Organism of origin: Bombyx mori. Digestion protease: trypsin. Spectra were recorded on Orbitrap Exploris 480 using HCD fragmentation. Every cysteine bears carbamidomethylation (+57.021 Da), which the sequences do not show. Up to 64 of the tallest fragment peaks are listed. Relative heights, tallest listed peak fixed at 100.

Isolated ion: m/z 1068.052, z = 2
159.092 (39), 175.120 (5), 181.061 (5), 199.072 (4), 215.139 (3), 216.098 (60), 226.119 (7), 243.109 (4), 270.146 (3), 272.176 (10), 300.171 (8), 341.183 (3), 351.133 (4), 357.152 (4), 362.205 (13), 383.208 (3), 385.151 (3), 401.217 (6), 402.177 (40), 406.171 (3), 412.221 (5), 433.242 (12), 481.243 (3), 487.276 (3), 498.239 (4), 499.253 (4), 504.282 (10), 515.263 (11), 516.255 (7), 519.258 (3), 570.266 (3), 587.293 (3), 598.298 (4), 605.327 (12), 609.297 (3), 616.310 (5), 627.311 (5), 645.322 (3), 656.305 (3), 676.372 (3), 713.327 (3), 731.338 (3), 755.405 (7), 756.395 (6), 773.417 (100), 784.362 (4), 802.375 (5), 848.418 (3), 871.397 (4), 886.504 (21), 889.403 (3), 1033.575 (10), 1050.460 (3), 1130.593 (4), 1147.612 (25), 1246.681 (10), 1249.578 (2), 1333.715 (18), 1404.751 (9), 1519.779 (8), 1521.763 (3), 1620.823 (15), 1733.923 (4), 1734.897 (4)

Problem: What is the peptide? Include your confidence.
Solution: SQWLTDASVNFLPATAASQK
Certainty: 0.90

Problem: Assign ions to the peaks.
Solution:
362.21,y(3)
433.24,y(4)
504.28,y(5)
605.33,y(6)
773.42,y(8)
886.50,y(9)
1033.58,y(10)
1147.61,y(11)
1246.68,y(12)
1333.72,y(13)
1404.75,y(14)
1519.78,y(15)
1620.82,y(16)
1733.92,y(17)
216.10,b(2)
402.18,b(3)
515.26,b(4)
616.31,b(5)
731.34,b(6)
802.38,b(7)
889.40,b(8)
1249.58,b(11)
755.41,y(8)-H2O
756.40,y(8)-NH3
1130.59,y(11)-NH3
199.07,b(2)-NH3
385.15,b(3)-NH3
498.24,b(4)-NH3
598.30,b(5)-H2O
713.33,b(6)-H2O
784.36,b(7)-H2O
871.40,b(8)-H2O
215.14,internal LT
270.15,internal PAT
272.18,internal WL-CO
300.17,internal WL
341.18,internal PATA
383.21,internal WLT-H2O
401.22,internal WLT
412.22,internal PATAA
499.25,internal PATAAS
159.09,Imm-W